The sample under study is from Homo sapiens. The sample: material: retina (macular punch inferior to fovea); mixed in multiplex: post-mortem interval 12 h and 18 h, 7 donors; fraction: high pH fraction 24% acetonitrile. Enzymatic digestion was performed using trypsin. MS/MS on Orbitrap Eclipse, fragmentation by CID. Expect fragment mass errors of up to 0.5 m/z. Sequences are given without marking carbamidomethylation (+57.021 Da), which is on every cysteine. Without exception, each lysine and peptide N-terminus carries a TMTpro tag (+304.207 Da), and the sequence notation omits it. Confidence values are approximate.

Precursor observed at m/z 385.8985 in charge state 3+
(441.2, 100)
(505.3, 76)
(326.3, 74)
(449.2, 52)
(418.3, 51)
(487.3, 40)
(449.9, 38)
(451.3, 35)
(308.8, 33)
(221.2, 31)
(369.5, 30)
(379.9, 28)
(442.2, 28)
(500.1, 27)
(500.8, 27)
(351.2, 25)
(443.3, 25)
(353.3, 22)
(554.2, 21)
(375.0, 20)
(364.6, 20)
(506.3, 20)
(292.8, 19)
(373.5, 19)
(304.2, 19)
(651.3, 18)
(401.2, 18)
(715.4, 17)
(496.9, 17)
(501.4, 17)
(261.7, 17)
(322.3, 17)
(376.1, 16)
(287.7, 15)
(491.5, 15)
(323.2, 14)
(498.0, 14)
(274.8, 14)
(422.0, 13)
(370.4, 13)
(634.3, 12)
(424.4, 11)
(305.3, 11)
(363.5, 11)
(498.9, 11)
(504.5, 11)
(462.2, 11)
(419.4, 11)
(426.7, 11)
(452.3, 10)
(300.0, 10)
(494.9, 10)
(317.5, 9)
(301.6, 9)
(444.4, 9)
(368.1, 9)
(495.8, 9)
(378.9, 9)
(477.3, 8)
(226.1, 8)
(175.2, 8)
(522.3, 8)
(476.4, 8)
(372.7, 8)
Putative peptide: LSPLHER, confident, 99%
Formula: C45[13C]7H87N13[15N]2O14
Precursor error: +0.4 ppm
Explained intensity: 40%
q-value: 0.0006
Protein: Proteasome subunit beta type-9 (PSMB9, P28065)
Position in protein: 54-60
Organism: Homo sapiens
Observed mass: 1154.674 Da
Fragment assignments: y1 at 175.2 | y2 at 304.2 | y3 at 441.2 | y3++ at 221.2 | y4 at 554.2 | y5 at 651.3 | y5++ at 326.3 | b1 at 418.3 | b2 at 505.3 | b4 at 715.4 | b6++ at 491.5 | b2-H2O at 487.3 | a2 at 477.3 | b1 M+1 at 419.4 | y3 M+1 at 442.2 | b2 M+1 at 506.3